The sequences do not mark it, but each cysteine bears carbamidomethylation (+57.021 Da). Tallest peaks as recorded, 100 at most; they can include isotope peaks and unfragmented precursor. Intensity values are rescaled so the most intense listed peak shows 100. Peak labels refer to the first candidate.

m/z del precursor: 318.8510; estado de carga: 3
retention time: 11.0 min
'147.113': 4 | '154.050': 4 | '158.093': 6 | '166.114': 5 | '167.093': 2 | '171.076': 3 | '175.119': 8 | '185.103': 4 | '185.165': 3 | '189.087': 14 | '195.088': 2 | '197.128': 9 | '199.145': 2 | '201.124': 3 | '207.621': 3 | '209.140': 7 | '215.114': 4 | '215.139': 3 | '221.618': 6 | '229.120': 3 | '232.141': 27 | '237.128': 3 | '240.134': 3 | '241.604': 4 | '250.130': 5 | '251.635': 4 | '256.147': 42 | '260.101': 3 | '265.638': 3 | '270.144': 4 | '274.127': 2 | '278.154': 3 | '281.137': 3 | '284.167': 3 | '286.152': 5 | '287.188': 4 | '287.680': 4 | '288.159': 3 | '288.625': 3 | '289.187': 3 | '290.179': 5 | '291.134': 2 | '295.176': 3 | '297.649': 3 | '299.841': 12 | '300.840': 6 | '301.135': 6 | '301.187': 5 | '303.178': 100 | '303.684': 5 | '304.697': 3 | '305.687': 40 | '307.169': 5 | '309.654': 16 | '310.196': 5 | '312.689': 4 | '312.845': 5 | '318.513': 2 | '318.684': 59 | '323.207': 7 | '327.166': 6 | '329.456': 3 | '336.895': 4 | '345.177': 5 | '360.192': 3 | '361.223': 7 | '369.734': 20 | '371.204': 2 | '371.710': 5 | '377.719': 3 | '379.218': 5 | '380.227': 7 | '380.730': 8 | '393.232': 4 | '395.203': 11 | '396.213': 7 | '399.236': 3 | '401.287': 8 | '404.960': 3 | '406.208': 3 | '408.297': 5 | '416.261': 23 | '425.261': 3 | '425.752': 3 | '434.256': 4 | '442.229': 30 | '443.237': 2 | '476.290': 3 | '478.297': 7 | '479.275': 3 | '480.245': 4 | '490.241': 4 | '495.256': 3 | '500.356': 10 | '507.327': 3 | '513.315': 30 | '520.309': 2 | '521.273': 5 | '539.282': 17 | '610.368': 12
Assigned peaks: 158.09 is y1-NH3, 175.12 is y1, 189.09 is a2, 215.11 is y2-NH3, 221.62 is b4^2, 232.14 is y2, 270.14 is b5^2, 286.15 is y3-NH3, 303.18 is y3, 305.69 is y6^2, 312.85 is precursor-H2O^3, 323.21 is int KPP, 327.17 is b3-H2O, 345.18 is b3, 361.22 is y7-NH3^2, 369.73 is y7^2, 399.24 is y4-NH3, 416.26 is y4, 434.26 is y8^2, 442.23 is b4, 513.32 is y5, 521.27 is b5-H2O, 539.28 is b5, 610.37 is y6
Leading candidate: SEKPPLAGR
How sure: near certain, 99%
Cleavages seen: 8 of 8; Protein match: Splicing factor 3b, subunit 3, putative (TGME49_230960, A0A125YIG4); Residues: 1167-1175

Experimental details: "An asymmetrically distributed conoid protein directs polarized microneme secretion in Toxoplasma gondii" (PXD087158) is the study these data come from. Organism of origin: Toxoplasma gondii ME49. Sample details: extract: streptavidin enrichment of biotinylated proteins, in-gel tryptic digest. The digesting enzyme was trypsin.